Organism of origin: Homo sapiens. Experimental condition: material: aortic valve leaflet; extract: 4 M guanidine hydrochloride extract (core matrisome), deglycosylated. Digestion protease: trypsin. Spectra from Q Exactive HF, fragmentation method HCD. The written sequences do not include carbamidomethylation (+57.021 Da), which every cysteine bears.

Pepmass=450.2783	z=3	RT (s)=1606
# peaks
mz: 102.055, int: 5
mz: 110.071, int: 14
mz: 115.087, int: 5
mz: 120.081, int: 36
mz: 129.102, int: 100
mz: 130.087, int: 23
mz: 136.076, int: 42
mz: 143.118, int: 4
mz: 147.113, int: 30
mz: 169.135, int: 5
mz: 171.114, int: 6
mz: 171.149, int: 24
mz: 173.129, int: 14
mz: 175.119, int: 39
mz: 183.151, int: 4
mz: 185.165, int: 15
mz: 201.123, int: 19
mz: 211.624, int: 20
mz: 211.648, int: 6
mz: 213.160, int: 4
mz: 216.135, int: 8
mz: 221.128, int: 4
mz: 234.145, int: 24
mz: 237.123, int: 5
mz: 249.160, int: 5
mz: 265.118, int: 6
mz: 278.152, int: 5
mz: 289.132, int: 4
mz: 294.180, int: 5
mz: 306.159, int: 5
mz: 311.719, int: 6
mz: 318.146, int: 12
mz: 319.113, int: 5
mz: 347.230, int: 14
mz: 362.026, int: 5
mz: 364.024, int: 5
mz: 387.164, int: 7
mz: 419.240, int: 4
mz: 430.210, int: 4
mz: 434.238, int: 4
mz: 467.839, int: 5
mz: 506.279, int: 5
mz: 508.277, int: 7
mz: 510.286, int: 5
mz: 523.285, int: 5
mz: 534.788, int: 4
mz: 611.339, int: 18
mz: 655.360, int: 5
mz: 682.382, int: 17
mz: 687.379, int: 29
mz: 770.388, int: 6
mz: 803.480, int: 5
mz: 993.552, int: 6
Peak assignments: y1-H2O 129.102, Imm-Y 136.076, y1 147.113, y2 234.145, y1-NH3 130.087, y5 611.339, y6 682.382, y3 347.230, y2-H2O 216.135, y9 993.552, y4 510.286
Suggested sequence: KVKPTLATYLSK
ID confidence: 0.99
Mods: none
Elemental formula: C63H109N15O17
Precursor error: +0.4 ppm
Cleavages seen: 7 of 11
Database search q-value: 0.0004
From protein: Secreted frizzled-related protein 4 (SFRP4, Q6FHJ7)
Protein positions: 182-193
Taxon: Homo sapiens
Stretches of unproven order: K1-K3, P4-L6